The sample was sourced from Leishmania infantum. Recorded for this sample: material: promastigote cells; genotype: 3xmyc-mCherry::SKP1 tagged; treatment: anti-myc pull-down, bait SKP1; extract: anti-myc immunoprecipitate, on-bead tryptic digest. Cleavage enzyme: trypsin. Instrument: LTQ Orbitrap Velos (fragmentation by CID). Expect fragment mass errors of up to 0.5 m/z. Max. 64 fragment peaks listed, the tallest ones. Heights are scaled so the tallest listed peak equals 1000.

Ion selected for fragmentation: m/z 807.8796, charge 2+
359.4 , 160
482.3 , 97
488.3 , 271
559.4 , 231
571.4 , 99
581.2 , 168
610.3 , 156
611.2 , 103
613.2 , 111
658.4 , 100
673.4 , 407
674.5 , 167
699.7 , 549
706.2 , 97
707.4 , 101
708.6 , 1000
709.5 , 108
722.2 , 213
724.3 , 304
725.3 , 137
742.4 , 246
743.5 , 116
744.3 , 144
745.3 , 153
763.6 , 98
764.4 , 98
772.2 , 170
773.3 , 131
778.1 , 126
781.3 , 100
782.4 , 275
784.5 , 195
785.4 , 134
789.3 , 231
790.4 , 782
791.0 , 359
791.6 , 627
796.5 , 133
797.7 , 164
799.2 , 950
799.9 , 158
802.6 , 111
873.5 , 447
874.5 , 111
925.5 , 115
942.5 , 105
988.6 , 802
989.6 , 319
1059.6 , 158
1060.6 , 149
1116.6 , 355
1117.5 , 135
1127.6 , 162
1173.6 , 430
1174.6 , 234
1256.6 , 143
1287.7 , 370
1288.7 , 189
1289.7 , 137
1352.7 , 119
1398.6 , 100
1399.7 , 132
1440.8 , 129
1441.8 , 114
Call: AQQNGGADAENAELAR
ID confidence: 99%
Formula: C63H103N23O27
Precursor error: +3.3 ppm
Backbone bonds with an ion: 13 of 15
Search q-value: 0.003
Species: Leishmania infantum
Observed mass: 1613.745 Da
Peak assignments:
| m/z | ion |
|---|---|
| 708.6 | y14++ |
| 799.2 | precursor-H2O++ |
| 988.6 | y9 |
| 873.5 | y8 |
| 1173.6 | y12 |
| 673.4 | y6 |
| 1287.7 | y13 |
| 1116.6 | y11 |
| 989.6 | y9 isotope |
| 488.3 | y4 |
| 742.4 | b8 |
| 1174.6 | y12 isotope |
| 559.4 | y5 |
| 784.5 | y7-H2O |
| 1288.7 | y13 isotope |
| 674.5 | y6 isotope |
| 1127.6 | b12 |
| 359.4 | y3 |
| 1059.6 | y10 |
| 610.3 | b7-NH3 |
| 1256.6 | b13 |
| 1117.5 | y11 isotope |
| 1440.8 | b15 |
| 1352.7 | b14-NH3 |
| 743.5 | b8 isotope |
| 925.5 | b10-NH3 |
| 1441.8 | b15 isotope |
| 874.5 | y8 isotope |
| 802.6 | y7 |
| 942.5 | b10 |
| 482.3 | b5-NH3 |